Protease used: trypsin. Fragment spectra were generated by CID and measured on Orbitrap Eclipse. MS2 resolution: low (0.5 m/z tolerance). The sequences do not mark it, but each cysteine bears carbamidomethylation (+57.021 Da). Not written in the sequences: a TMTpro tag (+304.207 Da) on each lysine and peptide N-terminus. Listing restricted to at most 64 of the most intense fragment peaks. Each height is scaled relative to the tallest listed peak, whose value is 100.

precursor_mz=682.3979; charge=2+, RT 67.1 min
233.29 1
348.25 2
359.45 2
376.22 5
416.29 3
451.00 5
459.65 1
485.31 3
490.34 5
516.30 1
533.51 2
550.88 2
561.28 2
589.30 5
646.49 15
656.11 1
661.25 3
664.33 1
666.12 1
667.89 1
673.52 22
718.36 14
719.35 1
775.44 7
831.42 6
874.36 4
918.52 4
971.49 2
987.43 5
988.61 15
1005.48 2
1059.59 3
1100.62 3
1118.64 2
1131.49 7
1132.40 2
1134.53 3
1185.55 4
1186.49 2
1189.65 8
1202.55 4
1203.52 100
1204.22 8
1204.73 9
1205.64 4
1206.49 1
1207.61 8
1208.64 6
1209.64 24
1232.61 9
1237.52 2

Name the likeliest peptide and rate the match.
1) ANVELSSLAR: 99%

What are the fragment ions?
646.49 → y6+
775.44 → y7+
874.36 → y8+
988.61 → y9+
376.22 → b1+
490.34 → b2+
589.30 → b3+
718.36 → b4+
831.42 → b5+
918.52 → b6+
1005.48 → b7+
1118.64 → b8+
1189.65 → b9+
971.49 → y9-NH3+
987.43 → b7-H2O+
1100.62 → b8-H2O+
348.25 → a1+
673.52 → prec-H2O++
719.35 → b4+ M+1

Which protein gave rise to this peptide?
Acidic leucine-rich nuclear phosphoprotein 32 family member E (Anp32e, P97822), residues 50 to 59.